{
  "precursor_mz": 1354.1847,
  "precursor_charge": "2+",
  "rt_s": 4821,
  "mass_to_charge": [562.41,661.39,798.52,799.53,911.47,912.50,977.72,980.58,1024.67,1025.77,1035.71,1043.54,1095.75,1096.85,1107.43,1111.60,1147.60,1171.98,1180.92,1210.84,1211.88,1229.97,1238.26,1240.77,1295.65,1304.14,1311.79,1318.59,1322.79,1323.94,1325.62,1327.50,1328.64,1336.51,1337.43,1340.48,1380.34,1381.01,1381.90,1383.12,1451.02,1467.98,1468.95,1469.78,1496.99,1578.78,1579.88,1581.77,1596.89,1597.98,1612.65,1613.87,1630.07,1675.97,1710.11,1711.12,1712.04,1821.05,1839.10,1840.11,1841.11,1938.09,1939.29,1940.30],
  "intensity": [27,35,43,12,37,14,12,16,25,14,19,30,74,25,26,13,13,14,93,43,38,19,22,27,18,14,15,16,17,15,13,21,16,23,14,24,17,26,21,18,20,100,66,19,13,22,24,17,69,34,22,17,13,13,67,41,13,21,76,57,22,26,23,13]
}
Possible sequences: {"MTDFGAFVELESGIDALLHVSQISK": "99%"}
Chemical formula: C121H191N29O39S | Calculated mass: 2706.3575 Da | Explained intensity: 70% | Bonds covered: 15 of 24 | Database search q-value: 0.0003 | Species: Butyrivibrio fibrisolvens
Explained peaks: 562.41 [y5], 661.39 [y6], 798.52 [y7], 911.47 [y8], 1024.67 [y9], 1095.75 [y10], 1210.84 [y11], 1381.01 [y13], 1467.98 [y14], 1596.89 [y15], 1710.11 [y16], 1839.10 [y17], 1938.09 [y18], 1107.43 [y21++], 1180.92 [y22++], 1111.60 [b10], 1240.77 [b11], 1327.50 [b12], 1612.65 [b15], 1579.88 [y15-NH3], 1821.05 [y17-H2O], 980.58 [b9-H2O], 799.53 [y7 isotope], 912.50 [y8 isotope], 1025.77 [y9 isotope], 1096.85 [y10 isotope], 1211.88 [y11 isotope], 1328.64 [b12 isotope], 1381.90 [y13 isotope], 1468.95 [y14 isotope], 1597.98 [y15 isotope], 1711.12 [y16 isotope], 1840.11 [y17 isotope]

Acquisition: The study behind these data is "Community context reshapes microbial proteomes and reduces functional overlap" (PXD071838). Protease for the digest: trypsin. Acquired with CID fragmentation. Fragment m/z values are accurate only to about 0.5.